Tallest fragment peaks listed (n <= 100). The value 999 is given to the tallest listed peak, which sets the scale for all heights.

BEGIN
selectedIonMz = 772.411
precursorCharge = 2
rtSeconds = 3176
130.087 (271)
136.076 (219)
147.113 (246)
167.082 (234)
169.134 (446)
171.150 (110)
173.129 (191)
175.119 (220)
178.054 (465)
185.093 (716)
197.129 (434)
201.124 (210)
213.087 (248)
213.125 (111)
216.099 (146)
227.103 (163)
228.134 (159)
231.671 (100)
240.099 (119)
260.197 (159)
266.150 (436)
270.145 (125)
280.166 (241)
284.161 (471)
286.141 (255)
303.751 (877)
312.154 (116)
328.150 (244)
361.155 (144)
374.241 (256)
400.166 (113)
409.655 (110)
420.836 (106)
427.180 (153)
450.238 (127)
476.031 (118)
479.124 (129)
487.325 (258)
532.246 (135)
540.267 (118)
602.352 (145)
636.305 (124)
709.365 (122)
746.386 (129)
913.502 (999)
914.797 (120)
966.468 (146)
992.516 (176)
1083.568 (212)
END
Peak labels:
- 147.113: y1 +K
- 260.197: y2 +L
- 374.241: y3 +N
- 487.325: y4 +L
- 602.352: y5 +D
- 913.502: y8 +PDV
- 197.129: b2 +VP
- 284.161: b3 +S
- 130.087: y1-NH3
- 1083.568: y10-CH4SO
- 266.150: b3-H2O
- 169.134: a2
- 312.154: internal PDV
- 427.180: internal PDVD
- 532.246: internal PSISM[Oxidation]
- 540.267: internal PDVDL
Best candidate: VPSISM[Oxidation]PDVDLNLK
Certainty: 0.99
Monoisotopic mass: 1542.7963 Da; Matched intensity: 42%; Bonds covered: 8 of 13; Protein: AHNAK nucleoprotein (AHNAK, A0A3Q2HJF2); Location: 2446-2459

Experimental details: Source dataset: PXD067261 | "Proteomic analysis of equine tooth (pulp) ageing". The sample analysed here came from Equus caballus. Sample conditions: material: dental pulp of cheek tooth; extract: guanidine hydrochloride extract. Digestion enzyme: trypsin. Data acquired on Q Exactive HF.